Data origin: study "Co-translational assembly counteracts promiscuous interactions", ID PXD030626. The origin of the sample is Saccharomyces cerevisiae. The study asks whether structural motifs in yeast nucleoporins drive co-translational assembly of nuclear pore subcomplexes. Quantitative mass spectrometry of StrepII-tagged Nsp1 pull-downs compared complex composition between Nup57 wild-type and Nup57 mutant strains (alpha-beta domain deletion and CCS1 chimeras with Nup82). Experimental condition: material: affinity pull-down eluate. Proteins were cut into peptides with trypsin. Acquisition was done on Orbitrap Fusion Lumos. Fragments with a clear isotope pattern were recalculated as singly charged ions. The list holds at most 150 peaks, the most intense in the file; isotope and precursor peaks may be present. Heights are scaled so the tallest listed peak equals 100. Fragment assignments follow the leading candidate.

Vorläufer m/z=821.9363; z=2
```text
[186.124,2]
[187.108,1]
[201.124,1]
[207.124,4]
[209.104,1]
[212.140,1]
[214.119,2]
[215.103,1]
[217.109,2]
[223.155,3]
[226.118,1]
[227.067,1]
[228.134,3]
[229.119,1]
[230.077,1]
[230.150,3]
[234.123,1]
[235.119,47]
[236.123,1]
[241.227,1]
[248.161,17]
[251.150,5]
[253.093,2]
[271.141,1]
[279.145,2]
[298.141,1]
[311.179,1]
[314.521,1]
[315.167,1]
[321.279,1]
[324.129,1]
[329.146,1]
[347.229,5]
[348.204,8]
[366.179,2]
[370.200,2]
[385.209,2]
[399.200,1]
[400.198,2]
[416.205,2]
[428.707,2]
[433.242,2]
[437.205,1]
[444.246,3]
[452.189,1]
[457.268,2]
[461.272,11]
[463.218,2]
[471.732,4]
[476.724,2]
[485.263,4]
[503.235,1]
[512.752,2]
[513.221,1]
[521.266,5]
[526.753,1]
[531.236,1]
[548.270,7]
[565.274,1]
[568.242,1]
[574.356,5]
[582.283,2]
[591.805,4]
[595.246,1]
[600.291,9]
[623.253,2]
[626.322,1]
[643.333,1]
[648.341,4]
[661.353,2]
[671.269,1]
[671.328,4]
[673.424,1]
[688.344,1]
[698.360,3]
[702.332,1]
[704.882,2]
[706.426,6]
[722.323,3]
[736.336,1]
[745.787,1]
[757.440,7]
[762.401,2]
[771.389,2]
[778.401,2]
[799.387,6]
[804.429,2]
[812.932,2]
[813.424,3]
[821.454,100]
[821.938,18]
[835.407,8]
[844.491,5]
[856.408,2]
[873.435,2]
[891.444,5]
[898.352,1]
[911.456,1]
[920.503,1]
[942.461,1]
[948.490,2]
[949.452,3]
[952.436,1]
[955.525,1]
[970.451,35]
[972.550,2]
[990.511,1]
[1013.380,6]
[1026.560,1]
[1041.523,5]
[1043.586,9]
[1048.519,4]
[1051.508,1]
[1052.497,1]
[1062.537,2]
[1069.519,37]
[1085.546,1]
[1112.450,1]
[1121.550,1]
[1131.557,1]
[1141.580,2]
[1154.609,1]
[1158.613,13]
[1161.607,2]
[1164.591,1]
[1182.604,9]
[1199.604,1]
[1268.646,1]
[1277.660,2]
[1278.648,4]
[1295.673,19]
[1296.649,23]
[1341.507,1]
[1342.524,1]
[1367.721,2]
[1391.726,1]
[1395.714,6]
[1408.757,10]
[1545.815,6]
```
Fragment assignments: int NV-CO (186.124) | int VT (201.124) | a2 (207.124) | int NV (214.119) | b2-H2O (217.109) | int HL-CO (223.155) | int IN (228.134) | y2-H2O (230.150) | b2 (235.119) | b2 13C (236.123) | y2 (248.161) | int HL (251.150) | int HD (253.093) | int GNV (271.141) | int NVT (315.167) | int HDA (324.129) | y3 (347.229) | b3 (348.204) | int LHD (366.179) | int QGNV (399.200) | b7^2 (400.198) | b8^2 (428.707) | y4-NH3 (444.246) | int HDAQ (452.189) | a4 (457.268) | y4 (461.272) | b9-H2O^2 (476.724) | b4 (485.263) | int HLHD (503.235) | b10-NH3^2 (526.753) | y5 (574.356) | b5-H2O (582.283) | b11^2 (591.805) | b5 (600.291) | a6 (643.333) | y12^2 (648.341) | b6 (671.328) | y6 (673.424) | b13^2 (698.360) | y13^2 (704.882) | a7 (771.389) | b7 (799.387) | p-H2O^2 (812.932) | p-NH3^2 (813.424) | p^2 (821.938) | y8 (844.491) | b8 (856.408) | a9 (942.461) | b9-H2O (952.436) | y9-NH3 (955.525) | b9 (970.451) | y9 (972.550) | y10-NH3 (1026.560) | a10 (1041.523) | y10 (1043.586) | b10-H2O (1051.508) | b10-NH3 (1052.497) | b10 (1069.519) | y11-NH3 (1141.580) | a11 (1154.609) | y11 (1158.613) | b11-H2O (1164.591) | b11 (1182.604) | a12 (1268.646) | y12-H2O (1277.660) | b12-H2O (1278.648) | y12 (1295.673) | b12 (1296.649) | a13 (1367.721) | y13-NH3 (1391.726) | b13 (1395.714) | y13 (1408.757) | y14 (1545.815)
Candidates, best first:
- PHLHDAQGNVINVTK (high)
Mods: none | Monoisotopic mass: 1641.8587 Da | Mass error: -0.4 ppm | Bonds covered: 13 of 14 | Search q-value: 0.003 | Precursor neutral mass: 1641.858 Da | Cleavage: one end was not made by the enzyme | Stretches of unproven order: T14-K15